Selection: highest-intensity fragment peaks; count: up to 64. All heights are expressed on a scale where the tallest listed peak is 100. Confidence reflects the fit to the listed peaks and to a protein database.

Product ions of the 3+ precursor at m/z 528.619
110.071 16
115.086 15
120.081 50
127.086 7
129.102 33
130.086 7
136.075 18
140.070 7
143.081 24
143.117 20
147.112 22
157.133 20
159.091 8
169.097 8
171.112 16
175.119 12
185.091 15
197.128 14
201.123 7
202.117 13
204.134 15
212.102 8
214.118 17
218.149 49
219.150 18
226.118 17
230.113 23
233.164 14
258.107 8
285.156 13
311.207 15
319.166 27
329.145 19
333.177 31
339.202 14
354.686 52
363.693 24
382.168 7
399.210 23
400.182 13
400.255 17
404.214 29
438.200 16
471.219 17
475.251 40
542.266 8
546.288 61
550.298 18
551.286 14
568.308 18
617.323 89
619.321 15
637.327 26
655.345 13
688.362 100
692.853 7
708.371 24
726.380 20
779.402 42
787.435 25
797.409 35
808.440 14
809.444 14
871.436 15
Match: QTPAGLSAAVAAAAADAK (prob. 99%)
Mods: none; Molecular formula: C67H114N20O24; Monoisotopic mass: 1582.8315 Da; Bonds covered: 13 of 17; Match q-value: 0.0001; Protein: Eukaryotic translation initiation factor 3 subunit H (TGGT1_251500, S7UZZ8); Position in protein: 583-600; Organism: Toxoplasma gondii; Residues whose order the peaks leave open: Q1-T2, P3-L6
Peaks accounted for: {"AA-28 internal": 115.086, "y1-18": 129.102, "y1-17": 130.086, "AA internal": 143.081, "GL-28 internal": 143.117, "y1": 147.112, "PA internal": 169.097, "GL internal": 171.112, "y2-17": 201.123, "a2": 202.117, "b2-18": 212.102, "AAA internal": 214.118, "y2": 218.149, "PAG internal": 226.118, "b2": 230.113, "AAD internal": 258.107, "AAAA internal": 285.156, "AAAD internal": 329.145, "y3": 333.177, "PAGL internal": 339.202, "y4": 404.214, "b5-17": 438.200, "y5": 475.251, "y6": 546.288, "b6-18": 550.298, "b6-17": 551.286, "b6": 568.308, "y7": 617.323, "b7-18": 637.327, "b7": 655.345, "y8": 688.362, "b8-18": 708.371, "b8": 726.380, "b9-18": 779.402, "y9": 787.435, "b9": 797.409}

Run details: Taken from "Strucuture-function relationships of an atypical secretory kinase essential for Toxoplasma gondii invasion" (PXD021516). Organism: Toxoplasma gondii GT1. Digestion enzyme: trypsin. Run on Q Exactive Plus.